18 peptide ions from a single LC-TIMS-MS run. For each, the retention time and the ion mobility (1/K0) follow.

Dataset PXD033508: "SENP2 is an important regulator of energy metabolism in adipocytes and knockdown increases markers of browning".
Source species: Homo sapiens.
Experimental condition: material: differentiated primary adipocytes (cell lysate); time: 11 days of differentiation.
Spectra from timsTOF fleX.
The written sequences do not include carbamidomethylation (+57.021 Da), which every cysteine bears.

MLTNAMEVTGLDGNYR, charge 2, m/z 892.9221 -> 1/K0 1.063, RT 43.1 min
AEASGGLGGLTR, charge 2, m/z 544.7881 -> 1/K0 0.837, RT 13.3 min
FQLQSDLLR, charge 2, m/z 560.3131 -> 1/K0 0.892, RT 41.9 min
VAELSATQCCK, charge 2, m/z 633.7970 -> 1/K0 0.863, RT 6.3 min
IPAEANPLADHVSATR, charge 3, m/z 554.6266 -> 1/K0 0.856, RT 20.5 min
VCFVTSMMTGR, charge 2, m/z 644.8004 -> 1/K0 0.907, RT 42.8 min
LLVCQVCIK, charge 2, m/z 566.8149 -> 1/K0 0.904, RT 31.5 min
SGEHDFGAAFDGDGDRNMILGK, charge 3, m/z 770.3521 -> 1/K0 0.945, RT 36.6 min
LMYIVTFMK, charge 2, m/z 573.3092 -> 1/K0 0.877, RT 60.9 min
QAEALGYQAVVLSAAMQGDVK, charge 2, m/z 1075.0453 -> 1/K0 1.181, RT 61.2 min
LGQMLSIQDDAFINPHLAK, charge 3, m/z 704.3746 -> 1/K0 0.945, RT 51.3 min
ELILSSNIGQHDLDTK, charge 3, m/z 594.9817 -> 1/K0 0.831, RT 31.1 min
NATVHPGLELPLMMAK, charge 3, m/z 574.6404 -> 1/K0 0.835, RT 50.4 min
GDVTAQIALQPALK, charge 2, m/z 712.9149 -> 1/K0 1.031, RT 34.3 min
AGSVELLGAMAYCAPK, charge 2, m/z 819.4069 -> 1/K0 1.146, RT 48.1 min
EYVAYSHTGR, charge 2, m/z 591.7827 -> 1/K0 0.893, RT 5.6 min
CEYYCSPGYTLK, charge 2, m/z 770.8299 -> 1/K0 0.991, RT 25.3 min
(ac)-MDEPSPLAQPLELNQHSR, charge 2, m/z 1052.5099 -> 1/K0 1.227, RT 46.1 min